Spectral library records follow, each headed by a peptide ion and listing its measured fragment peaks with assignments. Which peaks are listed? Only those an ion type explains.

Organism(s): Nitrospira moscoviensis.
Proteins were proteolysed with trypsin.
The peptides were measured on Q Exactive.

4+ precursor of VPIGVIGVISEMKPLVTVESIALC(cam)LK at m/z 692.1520
197.127	23	b2
260.196	21	y2
268.164	12	internal PIG
310.212	27	b3
339.238	14	a4
345.158	27	internal ALC(cam)
367.234	38	b4
420.226	42	y3
438.305	15	a5
466.299	23	b5
533.312	31	y4
579.384	22	b6
604.346	100	y5
636.409	21	b7
717.430	29	y6
735.475	38	b8
767.453	13	b15^2
804.467	41	y7
933.505	26	y8
Probability correct: 0.99

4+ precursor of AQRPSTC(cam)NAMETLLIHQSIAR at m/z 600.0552
175.118	17	y1
183.075	8	b2-NH3
187.143	13	internal TL-CO
200.101	10	b2
213.086	12	internal ET-H2O
215.138	17	internal TL
231.096	8	internal ET
233.094	8	internal ME-CO
261.089	9	internal ME
266.122	10	internal HQ
326.169	18	internal ETL-H2O
328.221	11	internal TLL
344.180	15	internal ETL
356.199	53	b3
362.137	13	internal MET
446.270	22	y4
457.265	9	internal ETLL
458.211	10	b8^2
469.280	9	y8^2
493.725	21	b9^2
525.825	10	y9^2
540.284	10	b5
574.329	46	y5
576.343	21	y10^2
613.336	10	a6
623.329	11	b6-H2O
640.864	15	y11^2
641.336	21	b6
706.388	12	y12^2
711.386	100	y6
801.365	13	b7
824.469	61	y7
915.406	14	b8
937.555	37	y8
958.451	11	a9
986.442	12	b9
1050.639	11	y9
1151.686	11	y10
Probability correct: 0.99

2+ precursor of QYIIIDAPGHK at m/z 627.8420
110.071	67	H immonium
264.131	34	a2
274.119	63	b2-H2O
284.170	27	y2
292.128	33	b2
388.186	28	b3-NH3
405.214	26	b3
420.232	25	y4-H2O
438.243	100	y4
509.277	51	y5
737.384	30	y7
850.464	46	y8
Probability correct: 0.99